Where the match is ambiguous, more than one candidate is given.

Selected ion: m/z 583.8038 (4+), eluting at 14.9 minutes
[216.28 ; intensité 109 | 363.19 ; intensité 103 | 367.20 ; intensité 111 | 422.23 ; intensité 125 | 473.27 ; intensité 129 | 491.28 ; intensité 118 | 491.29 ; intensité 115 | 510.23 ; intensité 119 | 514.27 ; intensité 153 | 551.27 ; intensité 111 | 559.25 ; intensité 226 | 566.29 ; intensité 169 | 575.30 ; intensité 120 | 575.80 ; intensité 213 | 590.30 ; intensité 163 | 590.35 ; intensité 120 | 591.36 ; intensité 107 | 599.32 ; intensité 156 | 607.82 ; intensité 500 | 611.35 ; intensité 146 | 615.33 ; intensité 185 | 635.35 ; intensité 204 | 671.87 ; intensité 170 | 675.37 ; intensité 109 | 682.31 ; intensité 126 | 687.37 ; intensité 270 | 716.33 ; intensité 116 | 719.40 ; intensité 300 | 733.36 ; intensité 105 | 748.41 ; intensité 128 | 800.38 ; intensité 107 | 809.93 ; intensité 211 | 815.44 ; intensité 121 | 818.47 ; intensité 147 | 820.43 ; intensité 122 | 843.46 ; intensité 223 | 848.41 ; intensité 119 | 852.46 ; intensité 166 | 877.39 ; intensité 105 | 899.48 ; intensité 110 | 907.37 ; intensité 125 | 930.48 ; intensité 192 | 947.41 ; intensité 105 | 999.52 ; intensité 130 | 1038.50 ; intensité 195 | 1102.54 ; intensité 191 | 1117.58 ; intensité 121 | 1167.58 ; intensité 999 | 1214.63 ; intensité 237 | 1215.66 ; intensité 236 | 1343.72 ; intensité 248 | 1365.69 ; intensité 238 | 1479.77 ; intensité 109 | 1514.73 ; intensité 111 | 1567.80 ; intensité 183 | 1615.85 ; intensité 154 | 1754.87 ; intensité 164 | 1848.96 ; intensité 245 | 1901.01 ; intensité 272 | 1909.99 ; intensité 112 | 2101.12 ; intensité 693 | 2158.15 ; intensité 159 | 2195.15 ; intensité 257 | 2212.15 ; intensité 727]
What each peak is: y3 +SEK = 363.19; y4 +K = 491.28; y5 +V = 590.35; y6 +E = 719.40; y7 +V = 818.47; y11 = 1117.58; y12 +P = 1214.63; y12++ = 607.82; y13++ +K = 671.87; y14 +H = 1479.77; y17+++ +NIH = 615.33; y18 +G = 1901.01; y20 +SL = 2101.12; y21 +G = 2158.15; b7 = 716.33; b15 = 1514.73; y4-H2O = 473.27; y12-NH3++ = 599.32; b10-NH3++ = 551.27
Leading candidate: C[Propionamide]GSLGNIHHKPGGGQVEVKSEK, near certain
PTMs: propionamide on C1; Elemental formula: C98H162N32O32S; Calculated mass: 2331.1754 Da; Mass error: +4.6 ppm; Matched intensity: 31%; Protein: Microtubule-associated protein tau (MAPT, P10636); Protein positions: 639-660; Protein's organism: Homo sapiens; Observed mass: 2331.186 Da; Order not shown by the fragments: S3-L4, N6-I7, G12-Q15, S20-K22

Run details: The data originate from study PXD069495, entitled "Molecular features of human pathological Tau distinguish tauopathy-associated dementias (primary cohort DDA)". The sample analysed here came from Homo sapiens. Enzyme: trypsin. For these measurements the instrument was timsTOF Pro.